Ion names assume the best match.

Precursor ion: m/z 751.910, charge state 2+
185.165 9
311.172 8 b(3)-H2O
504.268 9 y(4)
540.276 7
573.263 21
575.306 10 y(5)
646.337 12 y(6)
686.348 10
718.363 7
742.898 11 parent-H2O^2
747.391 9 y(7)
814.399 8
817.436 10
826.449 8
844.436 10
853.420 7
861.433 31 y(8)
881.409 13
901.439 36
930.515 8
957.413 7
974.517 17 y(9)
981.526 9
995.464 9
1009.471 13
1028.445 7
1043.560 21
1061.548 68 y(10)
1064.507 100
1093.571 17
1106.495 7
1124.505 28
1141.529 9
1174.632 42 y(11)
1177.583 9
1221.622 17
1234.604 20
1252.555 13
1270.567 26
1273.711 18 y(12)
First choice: QTVISINTAAVEEK
Certainty: confident
Modified residues: none; Chemical formula: C64H111N17O24; Share of listed intensity explained: 33%; Bonds covered: 9 of 13; From protein: HEAT repeat-containing protein (BN1205_106360, B6KR25); Protein's organism: Toxoplasma gondii; Measured neutral mass: 1501.805 Da; Order not fixed by the main ion series: Q1-T2, V11-K14
Likely also present: LGPGIYSQIPEGDR [z=2] - 573.263: y(5), 686.348: y(6), 901.439: y(8), 1064.507: y(9), 1177.583: y(10), 1234.604: y(11)

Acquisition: The study's record names Homo sapiens and Toxoplasma gondii RH. Experimental condition: strain: RH AP2XII-1 mAID / AP2XI-2 mAID; material: infected human foreskin fibroblast cells; genotype: AP2XII-1 and AP2XI-2 conditional double knockdown (auxin-inducible degron); treatment: indole-3-acetic acid (AP2 depletion); time: 48 h; medium: DMEM with 10% fetal bovine serum. Proteolysis was carried out with trypsin. MS/MS acquired on Q Exactive HF.